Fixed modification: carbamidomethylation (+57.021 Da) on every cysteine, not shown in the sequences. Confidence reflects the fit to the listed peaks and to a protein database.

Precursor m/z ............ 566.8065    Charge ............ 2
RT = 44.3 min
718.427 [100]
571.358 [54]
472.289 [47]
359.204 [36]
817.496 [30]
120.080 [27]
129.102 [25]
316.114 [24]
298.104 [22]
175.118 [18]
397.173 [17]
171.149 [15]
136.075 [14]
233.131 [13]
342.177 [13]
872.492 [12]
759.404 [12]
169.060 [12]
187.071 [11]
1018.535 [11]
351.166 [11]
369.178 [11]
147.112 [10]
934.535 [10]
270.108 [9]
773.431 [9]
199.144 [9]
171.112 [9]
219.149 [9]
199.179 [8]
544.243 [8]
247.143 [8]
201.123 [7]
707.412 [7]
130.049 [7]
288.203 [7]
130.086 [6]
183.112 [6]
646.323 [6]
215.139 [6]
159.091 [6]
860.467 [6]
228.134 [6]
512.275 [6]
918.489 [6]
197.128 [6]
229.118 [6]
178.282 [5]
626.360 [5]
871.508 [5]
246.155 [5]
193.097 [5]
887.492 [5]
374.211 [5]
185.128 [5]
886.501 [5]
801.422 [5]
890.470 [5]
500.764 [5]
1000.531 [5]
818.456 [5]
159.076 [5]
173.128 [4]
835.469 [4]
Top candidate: EGEVFVLPSR
Confidence in the match: firm
Modifications: none | Mass error: +5.3 ppm | Matched intensity: 56% | Backbone bonds with an ion: 7 of 9 | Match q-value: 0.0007 | Residues whose order the peaks leave open: E1-G2, P8-S9
Peak annotations: 120.080 [immonium F]; 159.076 [a2]; 169.060 [b2-H2O]; 175.118 [y1]; 187.071 [b2]; 201.123 [internal-EV-CO]; 219.149 [internal-VF-CO]; 229.118 [internal-EV]; 247.143 [internal-VF]; 298.104 [b3-H2O]; 316.114 [b3]; 342.177 [y3-NH3]; 359.204 [y3]; 397.173 [b4-H2O]; 472.289 [y4]; 544.243 [b5-H2O]; 571.358 [y5]; 718.427 [y6]; 817.496 [y7]

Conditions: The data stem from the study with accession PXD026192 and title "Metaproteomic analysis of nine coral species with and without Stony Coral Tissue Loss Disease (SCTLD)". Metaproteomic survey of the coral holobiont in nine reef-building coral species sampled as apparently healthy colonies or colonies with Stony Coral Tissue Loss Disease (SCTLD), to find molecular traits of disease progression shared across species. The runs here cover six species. Conditions of this sample: organism: Colpophyllia natans; material: coral nubbin (tissue with skeleton). Digestion enzyme: trypsin. The mass spectrometer used for acquisition was Orbitrap Fusion Lumos.